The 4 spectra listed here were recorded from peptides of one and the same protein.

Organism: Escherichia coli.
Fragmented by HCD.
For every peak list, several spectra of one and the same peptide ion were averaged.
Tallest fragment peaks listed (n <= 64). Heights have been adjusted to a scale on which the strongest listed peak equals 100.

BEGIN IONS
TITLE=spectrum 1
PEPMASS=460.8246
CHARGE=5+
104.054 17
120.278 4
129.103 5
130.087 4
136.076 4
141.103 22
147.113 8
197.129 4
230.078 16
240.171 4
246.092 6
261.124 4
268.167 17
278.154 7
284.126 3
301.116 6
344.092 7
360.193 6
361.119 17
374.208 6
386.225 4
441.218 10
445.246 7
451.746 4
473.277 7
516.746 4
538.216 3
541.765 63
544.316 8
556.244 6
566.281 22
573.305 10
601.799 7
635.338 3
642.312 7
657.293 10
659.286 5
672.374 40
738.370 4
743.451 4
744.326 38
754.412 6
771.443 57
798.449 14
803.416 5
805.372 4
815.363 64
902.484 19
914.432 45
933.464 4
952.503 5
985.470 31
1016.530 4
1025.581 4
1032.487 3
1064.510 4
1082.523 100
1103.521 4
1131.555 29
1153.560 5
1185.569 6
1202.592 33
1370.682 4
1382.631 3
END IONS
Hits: {"VPYIAQVM(ox)NDAPAVASTDYMK": "98%"}
Peak labels: 104.05 imm(M) | 129.10 y1-H2O | 130.09 y1-NH3 | 136.08 imm(Y) | 147.11 y1 | 197.13 b2 | 230.08 ND internal | 261.12 y2-NH3 | 268.17 PAV internal | 278.15 y2 | 284.13 DAP internal | 301.12 NDA internal | 360.19 b3 | 374.21 PYI internal | 441.22 y3 | 445.25 PYIA internal | 473.28 b4 | 541.77 y10++ | 544.32 b5 | 556.24 y4 | 573.31 PYIAQ internal | 657.29 y5 | 672.37 b6 | 743.45 a7 | 744.33 y6 | 754.41 b7-NH3 | 771.44 b7 | 815.36 y7 | 914.43 y8 | 985.47 y9 | 1064.51 y10-H2O | 1082.52 y10 | 1153.56 y11 | 1382.63 y13

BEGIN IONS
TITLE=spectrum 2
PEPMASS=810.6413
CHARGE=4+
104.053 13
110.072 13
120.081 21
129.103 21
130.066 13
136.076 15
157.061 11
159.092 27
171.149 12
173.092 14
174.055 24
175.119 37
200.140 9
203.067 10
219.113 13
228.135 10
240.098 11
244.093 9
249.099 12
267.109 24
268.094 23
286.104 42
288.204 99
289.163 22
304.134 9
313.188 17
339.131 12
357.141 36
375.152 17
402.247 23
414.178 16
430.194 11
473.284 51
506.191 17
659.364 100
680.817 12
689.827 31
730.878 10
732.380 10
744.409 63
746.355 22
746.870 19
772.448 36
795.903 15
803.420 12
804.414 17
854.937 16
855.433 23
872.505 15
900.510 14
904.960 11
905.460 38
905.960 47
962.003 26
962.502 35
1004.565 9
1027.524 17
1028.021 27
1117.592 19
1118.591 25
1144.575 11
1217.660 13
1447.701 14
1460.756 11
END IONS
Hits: {"EHFFGKYPETAALVADW(diox)TDEQIWALNR": "99%"}
Peak labels: 110.07 imm(H) | 120.08 imm(F) | 136.08 imm(Y) | 159.09 imm(W) | 175.12 y1 | 249.10 b2-H2O | 267.11 b2 | 289.16 y2 | 402.25 y3 | 414.18 b3 | 473.28 y4 | 506.19 ADW(diox)T internal | 659.36 y5 | 680.82 b12-H2O++ | 689.83 b12++ | 772.45 y6 | 795.90 b14++ | 900.51 y7 | 1144.58 y9

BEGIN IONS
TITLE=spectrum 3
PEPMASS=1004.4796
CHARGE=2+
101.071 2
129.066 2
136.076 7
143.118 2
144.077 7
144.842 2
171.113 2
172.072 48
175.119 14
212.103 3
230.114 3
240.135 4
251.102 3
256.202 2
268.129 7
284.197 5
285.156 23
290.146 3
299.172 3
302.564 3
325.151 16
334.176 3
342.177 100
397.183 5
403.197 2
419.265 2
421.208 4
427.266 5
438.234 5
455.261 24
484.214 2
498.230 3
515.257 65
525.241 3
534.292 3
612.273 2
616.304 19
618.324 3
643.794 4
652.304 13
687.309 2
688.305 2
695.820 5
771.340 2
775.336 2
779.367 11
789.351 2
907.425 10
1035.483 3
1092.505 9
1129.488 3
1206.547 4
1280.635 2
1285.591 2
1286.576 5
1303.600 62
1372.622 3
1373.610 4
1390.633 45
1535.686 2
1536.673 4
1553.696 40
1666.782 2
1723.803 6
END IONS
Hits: {"(carb)-QIGIYSPNGQQYTPQDR": "99%"}
Peak labels: 101.07 imm(Q) | 136.08 imm(Y) | 143.12 IG-CO internal | 144.08 a1 | 171.11 IG internal | 172.07 b1 | 175.12 y1 | 212.10 PN internal | 251.10 YS internal | 268.13 b2-NH3 | 284.20 IGI internal | 285.16 b2 | 290.15 y2 | 325.15 b3-NH3 | 334.18 GIY internal | 342.18 b3 | 397.18 PNGQ internal | 421.21 GIYS internal | 427.27 a4 | 438.23 b4-NH3 | 455.26 b4 | 498.23 y4-NH3 | 515.26 y4 | 525.24 PNGQQ internal | 616.30 y5 | 618.32 b5 | 643.79 y11-NH3++ | 652.30 y11++ | 687.31 y12-NH3++ | 688.31 PNGQQY internal | 695.82 y12++ | 779.37 y6 | 907.43 y7 | 1035.48 y8 | 1092.51 y9 | 1206.55 y10 | 1285.59 y11-H2O | 1286.58 y11-NH3 | 1303.60 y11 | 1372.62 y12-H2O | 1373.61 y12-NH3 | 1390.63 y12 | 1535.69 y13-H2O | 1536.67 y13-NH3 | 1553.70 y13 | 1666.78 y14 | 1723.80 y15

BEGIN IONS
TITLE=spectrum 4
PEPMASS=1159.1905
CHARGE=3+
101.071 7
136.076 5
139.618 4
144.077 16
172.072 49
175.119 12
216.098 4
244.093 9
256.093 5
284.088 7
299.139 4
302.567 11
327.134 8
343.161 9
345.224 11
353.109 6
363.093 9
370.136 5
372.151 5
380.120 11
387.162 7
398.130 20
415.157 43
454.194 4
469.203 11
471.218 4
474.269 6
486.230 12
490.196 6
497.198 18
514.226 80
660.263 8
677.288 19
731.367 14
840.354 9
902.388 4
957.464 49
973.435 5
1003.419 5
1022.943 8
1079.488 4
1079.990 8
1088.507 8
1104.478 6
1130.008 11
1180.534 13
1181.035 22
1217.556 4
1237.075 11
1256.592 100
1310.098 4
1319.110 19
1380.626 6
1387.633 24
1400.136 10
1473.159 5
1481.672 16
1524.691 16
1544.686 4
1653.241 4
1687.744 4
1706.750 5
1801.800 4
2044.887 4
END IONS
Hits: {"(carb)-QENVYYYITTLNENYHMPAMPEGAEEGIR": "99%"}
Peak labels: 101.07 imm(Q) | 136.08 imm(Y) | 144.08 a1 | 172.07 b1 | 175.12 y1 | 216.10 EN-CO internal | 244.09 EN internal | 284.09 b2-NH3 | 299.14 YY-CO internal | 327.13 YY internal | 343.16 ENV internal | 345.22 y3 | 387.16 a3 | 398.13 b3-NH3 | 415.16 b3 | 471.22 LNEN internal | 474.27 y4 | 486.23 a4 | 490.20 YYY internal | 497.20 b4-NH3 | 514.23 b4 | 660.26 b5-NH3 | 677.29 b5 | 731.37 y7 | 840.35 b6 | 957.46 y9 | 1003.42 b7 | 1022.94 y18++ | 1079.49 y19++ | 1079.99 y19++ isotope | 1088.51 y10 | 1130.01 y20++ | 1180.53 y21++ | 1181.04 y21++ isotope | 1217.56 b9 | 1237.08 y22++ | 1256.59 y12 | 1310.10 y23-NH3++ | 1387.63 y13 | 1400.14 y24++ | 1473.16 y25-NH3++ | 1481.67 y25++ | 1524.69 y14 | 1687.74 y15 | 1801.80 y16 | 2044.89 y18

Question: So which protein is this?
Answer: Pyruvate dehydrogenase E1 component (aceE, P0AFG8).

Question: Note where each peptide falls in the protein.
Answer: EHFFGKYPETAALVADWTDEQIWALNR (336-362), QIGIYSPNGQQYTPQDR (535-551), QENVYYYITTLNENYHMPAMPEGAEEGIR (683-711), VPYIAQVMNDAPAVASTDYMK (786-806).

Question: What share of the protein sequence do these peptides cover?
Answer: Sequence coverage is 11% (94 of 887 residues).